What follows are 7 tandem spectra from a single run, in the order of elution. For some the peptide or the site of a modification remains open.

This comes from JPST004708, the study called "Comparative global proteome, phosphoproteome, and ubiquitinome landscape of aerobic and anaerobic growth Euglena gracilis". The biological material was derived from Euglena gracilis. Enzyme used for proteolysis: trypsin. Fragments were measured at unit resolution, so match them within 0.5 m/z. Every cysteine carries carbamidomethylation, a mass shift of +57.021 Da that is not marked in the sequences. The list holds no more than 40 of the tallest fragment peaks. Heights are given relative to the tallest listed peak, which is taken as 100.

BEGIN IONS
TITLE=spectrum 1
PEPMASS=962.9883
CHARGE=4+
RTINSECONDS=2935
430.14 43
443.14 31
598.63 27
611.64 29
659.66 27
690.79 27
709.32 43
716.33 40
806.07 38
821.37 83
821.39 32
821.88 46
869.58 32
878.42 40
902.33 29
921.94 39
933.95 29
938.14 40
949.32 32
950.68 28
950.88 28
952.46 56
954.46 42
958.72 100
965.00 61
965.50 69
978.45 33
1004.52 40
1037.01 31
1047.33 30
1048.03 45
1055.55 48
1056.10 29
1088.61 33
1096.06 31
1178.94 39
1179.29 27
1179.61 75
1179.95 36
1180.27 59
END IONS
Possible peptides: {"WQDTTTADLFAGKKVVVFSLPGAFTPTCSSNHLPR": "60%"}
Identified fragments: 430.14 b3, 902.33 b8-NH3, 958.72 precursor-H2O++++, 1004.52 b18++, 1048.03 b19++, 1179.29 y33+++, 1179.61 b10

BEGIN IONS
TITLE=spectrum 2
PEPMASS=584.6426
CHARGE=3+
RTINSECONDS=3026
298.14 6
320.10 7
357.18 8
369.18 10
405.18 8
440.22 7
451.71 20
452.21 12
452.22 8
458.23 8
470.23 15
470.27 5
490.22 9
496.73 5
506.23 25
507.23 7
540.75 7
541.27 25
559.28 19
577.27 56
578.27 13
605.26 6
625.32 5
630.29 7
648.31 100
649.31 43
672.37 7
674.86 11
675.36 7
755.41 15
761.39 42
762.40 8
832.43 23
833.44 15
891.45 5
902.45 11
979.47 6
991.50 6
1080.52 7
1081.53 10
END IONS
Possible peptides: {"TTLTAAITM[Oxidation]ALAATGNSK": "99%"}
Identified fragments: 298.14 b3-H2O, 405.18 y4, 451.71 b9-H2O++, 470.23 b5-H2O, 490.22 y10++, 496.73 b10++, 506.23 y5, 507.23 y5 13C, 540.75 y11++, 559.28 b6, 577.27 y6, 578.27 y6 13C, 630.29 y7-H2O, 648.31 y7, 649.31 y7 13C, 672.37 b7, 674.86 b14++, 755.41 b8-H2O, 761.39 y8, 762.40 y8 13C, 832.43 y9, 833.44 y9 13C, 902.45 b9-H2O, 979.47 y10, 991.50 b10, 1080.52 y11

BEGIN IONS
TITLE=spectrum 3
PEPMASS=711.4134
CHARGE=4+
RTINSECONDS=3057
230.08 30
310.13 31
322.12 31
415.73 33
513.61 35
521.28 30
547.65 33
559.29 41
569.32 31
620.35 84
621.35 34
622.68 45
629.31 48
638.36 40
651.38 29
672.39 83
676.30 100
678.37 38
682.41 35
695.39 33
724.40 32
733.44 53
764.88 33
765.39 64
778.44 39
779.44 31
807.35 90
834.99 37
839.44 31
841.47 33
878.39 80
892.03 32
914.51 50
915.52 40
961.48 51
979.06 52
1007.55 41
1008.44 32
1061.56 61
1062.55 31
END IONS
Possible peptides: {"RGGKIGLFGGAGVGKTVLIM[Oxidation]ELINNIAK": "90%"}
Identified fragments: 559.29 y5, 569.32 b6, 672.39 y6, 678.37 b15++, 682.41 b7, 778.44 b17++, 834.99 b18++, 892.03 b19++, 914.51 y8, 979.06 y19++, 1007.55 y20++, 1061.56 y9, 1062.55 y9 13C

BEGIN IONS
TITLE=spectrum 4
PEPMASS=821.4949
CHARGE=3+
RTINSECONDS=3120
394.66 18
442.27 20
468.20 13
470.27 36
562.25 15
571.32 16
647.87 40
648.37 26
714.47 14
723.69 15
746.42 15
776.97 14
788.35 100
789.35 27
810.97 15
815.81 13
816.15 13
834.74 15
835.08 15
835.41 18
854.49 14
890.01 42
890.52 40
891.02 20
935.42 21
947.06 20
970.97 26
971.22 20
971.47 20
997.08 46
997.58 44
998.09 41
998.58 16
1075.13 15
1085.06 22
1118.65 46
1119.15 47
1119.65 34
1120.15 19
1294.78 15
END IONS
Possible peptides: {"LLSGVTIASGGVLPNIQQVLLKK[GG]": "50%", "LLSGVTIASGGVLPNIQQVLLK[GG]K": "40%"}
The site of the modification is ambiguous.
Identified fragments, taking the likeliest candidate: 442.27 a5, 470.27 b5, 571.32 b6, 647.87 y10++, 714.47 y5, 746.42 y21+++, 810.97 y14++ or b17++, 815.81 precursor-H2O+++, 854.49 y15++, 890.01 y16++, 947.06 y17++, 997.08 y18++, 1075.13 y20++, 1119.15 y21++, 1294.78 y10

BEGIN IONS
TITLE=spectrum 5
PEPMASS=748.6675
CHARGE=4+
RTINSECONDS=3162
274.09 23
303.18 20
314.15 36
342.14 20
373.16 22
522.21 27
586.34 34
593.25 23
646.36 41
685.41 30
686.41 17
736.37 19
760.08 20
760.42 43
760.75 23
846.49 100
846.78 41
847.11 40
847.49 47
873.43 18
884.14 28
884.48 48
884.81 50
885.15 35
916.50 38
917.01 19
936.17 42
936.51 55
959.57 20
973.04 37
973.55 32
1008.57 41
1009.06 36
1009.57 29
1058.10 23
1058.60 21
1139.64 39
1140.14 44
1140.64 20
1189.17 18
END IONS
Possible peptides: {"GQGVICVYVAIGQKASSVSQIVTTLEKR": "99%"}
Identified fragments: 303.18 y2, 342.14 b4, 646.36 y5, 760.08 y14++, 846.49 y7, 884.48 y24+++, 916.50 y17++, 936.51 y26+++, 959.57 y8, 973.04 y18++, 1008.57 y19++, 1058.10 y20++, 1140.14 y21++, 1189.17 y22++

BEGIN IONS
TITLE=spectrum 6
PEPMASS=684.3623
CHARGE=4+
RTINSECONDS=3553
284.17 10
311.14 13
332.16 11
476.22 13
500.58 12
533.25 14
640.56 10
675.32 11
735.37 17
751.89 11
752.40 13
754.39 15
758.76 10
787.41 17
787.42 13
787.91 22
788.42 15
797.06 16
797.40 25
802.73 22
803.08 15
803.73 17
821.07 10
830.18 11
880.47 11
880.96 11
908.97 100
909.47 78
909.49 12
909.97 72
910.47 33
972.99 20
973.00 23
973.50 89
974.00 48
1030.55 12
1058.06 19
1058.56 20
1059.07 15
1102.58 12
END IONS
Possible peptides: {"GTVAFGSGLQGWAFTLVRFARMYAK": "90%"}
Identified fragments: 311.14 b4-H2O, 476.22 b5, 533.25 b6, 752.40 y12++, 787.91 y13++, 797.40 b16++, 803.08 y21+++, 880.96 y14++, 908.97 y15++, 973.50 y16++, 1058.56 y18++

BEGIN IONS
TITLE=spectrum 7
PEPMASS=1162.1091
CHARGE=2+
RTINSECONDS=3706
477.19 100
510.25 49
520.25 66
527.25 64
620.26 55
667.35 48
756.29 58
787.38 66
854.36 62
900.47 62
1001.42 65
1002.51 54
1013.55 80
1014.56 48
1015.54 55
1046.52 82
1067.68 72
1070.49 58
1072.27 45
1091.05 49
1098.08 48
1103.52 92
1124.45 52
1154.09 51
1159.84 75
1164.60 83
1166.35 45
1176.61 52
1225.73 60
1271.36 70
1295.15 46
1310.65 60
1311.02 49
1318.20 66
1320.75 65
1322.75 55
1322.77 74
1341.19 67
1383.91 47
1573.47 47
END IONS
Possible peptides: {"MPTFFETFPVILLDQNGVVR": "90%"}
Identified fragments: 477.19 b4, 787.38 y7, 854.36 b7, 900.47 y8, 1001.42 b8, 1013.55 y9, 1014.56 y9 13C, 1070.49 a9, 1225.73 y11, 1310.65 b11, 1322.77 y12